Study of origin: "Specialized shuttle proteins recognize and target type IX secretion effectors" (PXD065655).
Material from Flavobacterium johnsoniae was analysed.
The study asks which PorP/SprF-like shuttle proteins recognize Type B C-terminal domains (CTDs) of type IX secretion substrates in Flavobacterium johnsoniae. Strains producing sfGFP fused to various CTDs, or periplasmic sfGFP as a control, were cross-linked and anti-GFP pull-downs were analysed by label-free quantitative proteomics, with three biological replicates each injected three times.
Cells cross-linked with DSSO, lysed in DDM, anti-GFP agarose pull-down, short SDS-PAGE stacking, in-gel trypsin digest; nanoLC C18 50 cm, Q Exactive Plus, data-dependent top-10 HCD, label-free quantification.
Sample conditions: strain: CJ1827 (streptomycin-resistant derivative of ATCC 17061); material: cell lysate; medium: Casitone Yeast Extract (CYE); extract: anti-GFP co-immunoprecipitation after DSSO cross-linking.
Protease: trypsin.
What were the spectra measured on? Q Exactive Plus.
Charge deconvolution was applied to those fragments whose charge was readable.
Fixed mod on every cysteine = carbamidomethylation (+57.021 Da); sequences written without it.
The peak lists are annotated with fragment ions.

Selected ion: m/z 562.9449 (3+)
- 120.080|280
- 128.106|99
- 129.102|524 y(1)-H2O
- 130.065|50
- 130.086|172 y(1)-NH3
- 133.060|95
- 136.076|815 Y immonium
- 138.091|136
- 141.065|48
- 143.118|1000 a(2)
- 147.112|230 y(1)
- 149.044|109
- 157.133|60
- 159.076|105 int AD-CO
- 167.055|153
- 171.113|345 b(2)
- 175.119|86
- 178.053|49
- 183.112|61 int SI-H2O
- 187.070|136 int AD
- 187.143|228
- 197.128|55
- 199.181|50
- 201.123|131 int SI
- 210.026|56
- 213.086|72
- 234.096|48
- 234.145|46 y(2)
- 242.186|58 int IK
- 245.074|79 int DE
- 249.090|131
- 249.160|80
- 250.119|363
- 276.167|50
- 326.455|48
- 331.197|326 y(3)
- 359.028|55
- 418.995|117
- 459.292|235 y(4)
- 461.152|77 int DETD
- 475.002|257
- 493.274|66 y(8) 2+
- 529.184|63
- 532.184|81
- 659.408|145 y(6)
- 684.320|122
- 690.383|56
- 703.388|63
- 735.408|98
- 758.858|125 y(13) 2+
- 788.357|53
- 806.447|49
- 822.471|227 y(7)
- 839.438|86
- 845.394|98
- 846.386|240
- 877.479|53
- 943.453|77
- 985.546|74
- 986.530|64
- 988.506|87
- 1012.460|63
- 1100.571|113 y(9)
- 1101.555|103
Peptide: AVADETDYYSIKPSK
ID confidence: secure, 99%
Chemical formula: C75H115N17O27
Theoretical neutral mass: 1685.8148 Da
Matched intensity: 54%
Protein: Pectinesterase (SAMN05444388_1073, A0A1M5QEV7)
Protein's organism: Flavobacterium johnsoniae
Order not shown by the fragments: A1-V2, A3-T6, S10-I11